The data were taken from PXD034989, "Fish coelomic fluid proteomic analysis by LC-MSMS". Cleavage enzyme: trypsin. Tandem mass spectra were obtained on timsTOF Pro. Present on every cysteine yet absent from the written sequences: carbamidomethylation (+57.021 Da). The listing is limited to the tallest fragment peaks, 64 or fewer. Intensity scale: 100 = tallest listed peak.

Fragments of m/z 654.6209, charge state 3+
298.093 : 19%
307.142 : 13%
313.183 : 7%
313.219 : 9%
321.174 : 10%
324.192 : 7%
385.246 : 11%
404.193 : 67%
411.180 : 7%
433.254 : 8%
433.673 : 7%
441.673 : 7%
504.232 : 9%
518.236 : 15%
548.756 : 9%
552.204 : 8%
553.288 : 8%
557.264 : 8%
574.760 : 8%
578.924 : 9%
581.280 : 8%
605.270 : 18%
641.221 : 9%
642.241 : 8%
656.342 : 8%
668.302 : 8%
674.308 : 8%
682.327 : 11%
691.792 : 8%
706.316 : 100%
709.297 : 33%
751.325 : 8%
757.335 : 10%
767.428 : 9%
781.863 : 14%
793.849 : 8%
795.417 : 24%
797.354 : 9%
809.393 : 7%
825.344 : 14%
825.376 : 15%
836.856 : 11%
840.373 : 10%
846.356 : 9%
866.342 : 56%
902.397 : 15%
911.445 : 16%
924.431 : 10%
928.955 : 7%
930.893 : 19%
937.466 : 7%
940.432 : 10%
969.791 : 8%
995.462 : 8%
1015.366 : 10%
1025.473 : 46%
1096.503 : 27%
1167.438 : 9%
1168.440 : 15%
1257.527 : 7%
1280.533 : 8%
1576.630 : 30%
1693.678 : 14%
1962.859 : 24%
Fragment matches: [(307.142, "y2+ +CK"), (404.193, "y3+ +P"), (518.236, "y4+ +N"), (605.270, "y5+ +S"), (706.316, "y6+ +T"), (866.342, "y7+ +C"), (433.673, "y7++"), (1167.438, "y10+ +DDA"), (1280.533, "y11+ +I"), (709.297, "y12++ +H"), (902.397, "y15++ +LLC"), (930.893, "y16++ +G"), (385.246, "b4+"), (682.327, "b6+ +CH"), (795.417, "b7+ +I"), (1025.473, "b9+ +DD"), (1096.503, "b10+ +A"), (548.756, "b10++"), (836.856, "y14-H2O++"), (504.232, "b9-H2O++"), (298.093, "internal CH"), (411.180, "internal LCH")]
Proposed sequence: TGLLCHIDDACTSNPCK
Estimated probability: 85%
Next best: TGLLCHLDDACTSNPCK (confidence 10%)
Modified residues: only the fixed ones | Formula: C78H128N24O29S3 | Share of listed intensity explained: 56% | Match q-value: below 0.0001 | Observed mass: 1960.841 Da